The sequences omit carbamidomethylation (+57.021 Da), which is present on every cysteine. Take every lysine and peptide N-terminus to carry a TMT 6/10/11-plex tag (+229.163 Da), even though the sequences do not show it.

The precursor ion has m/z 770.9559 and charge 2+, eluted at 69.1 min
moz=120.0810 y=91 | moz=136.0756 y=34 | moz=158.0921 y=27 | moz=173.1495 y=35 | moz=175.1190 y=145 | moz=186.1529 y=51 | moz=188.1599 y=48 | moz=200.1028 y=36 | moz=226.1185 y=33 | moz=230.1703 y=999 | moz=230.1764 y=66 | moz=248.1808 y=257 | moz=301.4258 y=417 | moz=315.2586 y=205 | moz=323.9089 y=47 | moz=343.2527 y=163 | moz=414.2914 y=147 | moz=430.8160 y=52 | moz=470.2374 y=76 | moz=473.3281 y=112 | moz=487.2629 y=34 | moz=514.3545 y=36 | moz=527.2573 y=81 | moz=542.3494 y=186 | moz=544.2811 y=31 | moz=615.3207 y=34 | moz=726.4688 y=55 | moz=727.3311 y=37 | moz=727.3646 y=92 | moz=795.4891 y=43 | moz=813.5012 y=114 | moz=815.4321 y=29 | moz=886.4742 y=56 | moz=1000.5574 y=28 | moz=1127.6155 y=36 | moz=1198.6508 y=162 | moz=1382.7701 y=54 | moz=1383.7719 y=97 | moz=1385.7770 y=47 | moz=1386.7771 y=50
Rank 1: IAQLASIAGPQSR [99%]
Mods: only the fixed ones
Mass error: +2.4 ppm
Matched intensity: 62%
Cleavages seen: 10 of 12
Protein match: E1A-binding protein p400 (Ep400, Q8CHI8)
Position in protein: 1524-1536
Taxon: Mus musculus
Residues the ladder does not order: P10-S12
Assignments:
y1 +R: 175.1190
y4 +PQS: 487.2629
y5 +G: 544.2811
y6 +A: 615.3207
y8 +SI: 815.4321
y9 +A: 886.4742
y11 +QL: 1127.6155
y12 +A: 1198.6508
b1 +I: 343.2527
b2 +A: 414.2914
b3 +Q: 542.3494
b5 +LA: 726.4688
b6 +S: 813.5012
y1-NH3: 158.0921
y4-NH3: 470.2374
y5-NH3: 527.2573
b6-H2O: 795.4891
a1: 315.2586
a3: 514.3545
internal-AGP: 226.1185
intact tag: 230.1703

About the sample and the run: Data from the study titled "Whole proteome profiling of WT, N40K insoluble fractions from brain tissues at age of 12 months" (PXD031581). The sample analysed here came from Mus musculus. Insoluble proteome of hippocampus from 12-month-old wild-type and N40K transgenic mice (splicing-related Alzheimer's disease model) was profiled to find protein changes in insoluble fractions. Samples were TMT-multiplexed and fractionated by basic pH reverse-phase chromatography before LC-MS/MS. Sample conditions: run type: fraction series; material: hippocampus; time: 12 months of age; extract: RIPA-insoluble fraction (8 M urea, 2% SDS); tmt mix: wild type and N40K transgenic; fraction: 30. The protease here was trypsin. Fragmentation: HCD; instrument: Q Exactive HF.